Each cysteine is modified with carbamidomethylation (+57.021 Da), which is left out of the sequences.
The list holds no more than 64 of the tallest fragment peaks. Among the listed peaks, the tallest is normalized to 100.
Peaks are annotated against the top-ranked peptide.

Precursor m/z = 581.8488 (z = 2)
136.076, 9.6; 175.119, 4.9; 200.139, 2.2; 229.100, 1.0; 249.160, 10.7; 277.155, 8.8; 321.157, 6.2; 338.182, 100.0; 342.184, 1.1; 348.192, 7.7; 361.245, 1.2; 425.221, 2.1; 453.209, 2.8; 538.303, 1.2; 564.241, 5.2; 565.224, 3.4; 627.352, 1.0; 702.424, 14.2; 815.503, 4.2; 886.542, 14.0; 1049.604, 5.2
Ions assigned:
ion	m/z
y6	702.42
y8	886.54
a2	249.16
immonium Y	136.08
b2	277.16
b3	348.19
y9	1049.60
y7	815.50
y3	361.25
int(LPM)	342.18
Matches:
#1 IYALPMLTIK (prob. 0.99)
Modified residues: none
Formula: C56H95N11O13S
Calculated monoisotopic mass: 1161.6832 Da
Backbone bonds with an ion: 5 of 9
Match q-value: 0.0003
Stretches of unproven order: P5-L7, T8-K10

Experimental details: The study's record names Spodoptera frugiperda and Trichoplusia ni. Proteins were cut into peptides with trypsin. Where isotope peaks gave a fragment's charge, it was converted to its singly charged m/z.